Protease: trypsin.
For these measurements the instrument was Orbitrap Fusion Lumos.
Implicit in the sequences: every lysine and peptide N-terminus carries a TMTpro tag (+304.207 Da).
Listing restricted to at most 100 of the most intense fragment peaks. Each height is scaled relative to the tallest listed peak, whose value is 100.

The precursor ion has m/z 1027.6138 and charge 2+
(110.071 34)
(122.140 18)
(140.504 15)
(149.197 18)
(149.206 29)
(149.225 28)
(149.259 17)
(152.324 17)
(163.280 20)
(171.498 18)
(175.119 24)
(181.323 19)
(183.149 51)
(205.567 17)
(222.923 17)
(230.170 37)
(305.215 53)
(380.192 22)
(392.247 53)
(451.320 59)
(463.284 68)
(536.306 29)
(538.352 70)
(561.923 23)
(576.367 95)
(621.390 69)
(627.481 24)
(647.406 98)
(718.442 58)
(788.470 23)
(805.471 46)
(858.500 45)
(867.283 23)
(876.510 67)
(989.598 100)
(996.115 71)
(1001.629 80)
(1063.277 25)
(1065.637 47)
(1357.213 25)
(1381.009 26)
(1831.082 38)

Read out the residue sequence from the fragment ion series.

The precursor ion (m/z 1027.6138, charge 2+) has a neutral mass of 2053.213 Da.

y series, read from the C-terminus, beginning at water plus a proton (19.018):
y1 451.320: +432.302 = K(+304.21)
y2 538.352: +87.032 = S
y ion 1065.637: +527.285 = an unresolved gap
The whole peptide (MH+) lies 988.58 above the last y ion, matching an unresolved gap

The b series is read from the N-terminus and starts from a proton (1.007):
b1 392.247: +391.240 = S with the terminal +304.21
b2 463.284: +71.037 = A
b3 576.367: +113.083 = L/I
b4 647.406: +71.039 = A
b5 718.442: +71.036 = A
b6 805.471: +87.029 = S
b7 876.510: +71.039 = A
b8 989.598: +113.088 = L/I

So far the sequence reads SALAASAL{527.285}SK, with masses in place of the unread parts. Mass does not tell L from I, so L stands for either.

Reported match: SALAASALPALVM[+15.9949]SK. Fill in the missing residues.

The gap of 527.285 is PALVM[+15.9949], calculated 527.278.
The peptide's calculated mass is 2053.210 Da.

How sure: 85%
Close rivals: SALAASALP[+15.9949]ALVMSK, probability 10%
Peak assignments (first sequence):
y1 451.320
y2 538.352
y7 1065.637
b1 392.247
b2 463.284
b3 576.367
b4 647.406
b5 718.442
b6 805.471
b7 876.510
b8 989.598
y3-CH4SO 621.390
y7-CH4SO 1001.629
b7-H2O 858.500
whole tag 305.215